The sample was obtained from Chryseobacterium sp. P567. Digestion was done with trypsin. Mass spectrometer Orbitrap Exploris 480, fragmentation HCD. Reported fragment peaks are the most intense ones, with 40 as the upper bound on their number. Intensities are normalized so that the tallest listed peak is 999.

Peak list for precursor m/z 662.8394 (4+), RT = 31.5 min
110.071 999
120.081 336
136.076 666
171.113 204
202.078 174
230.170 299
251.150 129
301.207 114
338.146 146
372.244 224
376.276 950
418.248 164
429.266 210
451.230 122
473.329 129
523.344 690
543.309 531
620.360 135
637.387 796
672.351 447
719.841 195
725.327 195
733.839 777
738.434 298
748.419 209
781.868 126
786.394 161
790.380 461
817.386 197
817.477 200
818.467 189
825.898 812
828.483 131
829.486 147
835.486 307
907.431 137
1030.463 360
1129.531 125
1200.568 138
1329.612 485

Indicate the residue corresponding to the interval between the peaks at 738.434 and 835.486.
The match is proline (P): gap 97.052, residue mass 97.053.

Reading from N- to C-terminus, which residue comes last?
It is lysine (K).

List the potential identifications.
[TMT6plex]-AAGNENEDVAEHLAYPTNFK[TMT6plex] 99%

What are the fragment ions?
110.071,imm H
120.081,imm F
136.076,imm Y
171.113,int VA
230.170,tag ion
251.150,int HL
301.207,b1
338.146,int AEH
372.244,b2
376.276,y1
418.248,y5^2+
429.266,b3
451.230,int AEHL
523.344,y2
543.309,b4
620.360,y3-NH3
637.387,y3
672.351,b5
725.327,b12-NH3^2+
733.839,b12^2+
738.434,y4
781.868,b13-NH3^2+
786.394,b6
790.380,b13^2+
817.386,b14-NH3^2+
817.477,y5-H2O
818.467,y5-NH3
825.898,b14^2+
835.486,y5
907.431,b15^2+
1030.463,b8
1129.531,b9
1200.568,b10
1329.612,b11

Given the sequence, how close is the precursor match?
With a calculated m/z of 662.8394, the error comes to 0.0 ppm.

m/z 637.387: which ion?
Ion y3 is the peak at m/z 637.387: the last 3 residues (NFK), charge 1+.